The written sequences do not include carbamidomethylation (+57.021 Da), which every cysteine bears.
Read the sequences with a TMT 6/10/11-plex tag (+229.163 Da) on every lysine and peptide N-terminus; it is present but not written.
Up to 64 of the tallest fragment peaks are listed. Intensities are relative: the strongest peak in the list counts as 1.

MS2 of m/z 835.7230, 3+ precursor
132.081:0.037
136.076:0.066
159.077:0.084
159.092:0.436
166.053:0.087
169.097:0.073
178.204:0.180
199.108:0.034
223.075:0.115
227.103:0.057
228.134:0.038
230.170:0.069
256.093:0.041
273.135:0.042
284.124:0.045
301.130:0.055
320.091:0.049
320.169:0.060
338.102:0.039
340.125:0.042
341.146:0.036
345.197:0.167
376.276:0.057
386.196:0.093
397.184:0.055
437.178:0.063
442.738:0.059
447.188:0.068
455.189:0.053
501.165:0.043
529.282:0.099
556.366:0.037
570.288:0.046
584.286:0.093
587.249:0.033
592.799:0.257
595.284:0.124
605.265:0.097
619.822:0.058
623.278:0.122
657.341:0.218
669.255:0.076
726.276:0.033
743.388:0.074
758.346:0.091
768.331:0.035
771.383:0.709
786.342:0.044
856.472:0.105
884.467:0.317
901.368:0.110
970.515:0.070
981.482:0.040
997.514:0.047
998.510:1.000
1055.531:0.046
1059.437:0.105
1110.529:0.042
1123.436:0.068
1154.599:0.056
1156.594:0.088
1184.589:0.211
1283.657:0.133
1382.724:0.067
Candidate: DPSQNINWVVPEGGGGPAYN(deam)GM(ox), 0.99
Modifications: deamidation on N20 and oxidation on M22
Chemical formula: C106[13C]4H162N27[15N]O37S
Precursor error: -0.4 ppm
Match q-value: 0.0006
Measured neutral mass: 2504.147 Da
Fragment annotation:
136.076: imm(Y)
159.077: y2-CH4SO
159.092: imm(W)
166.053: y1
169.097: internal PA
199.108: internal PE-CO
223.075: y2
227.103: internal PE
228.134: internal NI
230.170: cleaved tag
273.135: internal NW-CO
284.124: internal PEG
301.130: internal NW
320.091: y3-H2O
338.102: y3
341.146: internal PEGG
345.197: b1
447.188: internal PAYN(deam)
455.189: internal PEGGGG
501.165: y4
529.282: b3
657.341: b4
669.255: y6
726.276: y7
743.388: a5
771.383: b5
856.472: a6
884.467: b6
970.515: a7
981.482: b7-NH3
998.510: b7
1059.437: y12-CH4SO
1123.436: y12
1156.594: a8
1184.589: b8
1283.657: b9
1382.724: b10

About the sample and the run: The sample was obtained from Mus musculus. Sample conditions: run type: fraction series; material: liver; genotype: Hlcs floxed; time: 24 h fasted; tmt mix: eGFP-injected control and iCre-injected Hlcs liver knockout; fraction: 16. The digesting enzyme was trypsin. Fragmentation was carried out by HCD, with Orbitrap Fusion Lumos as the instrument.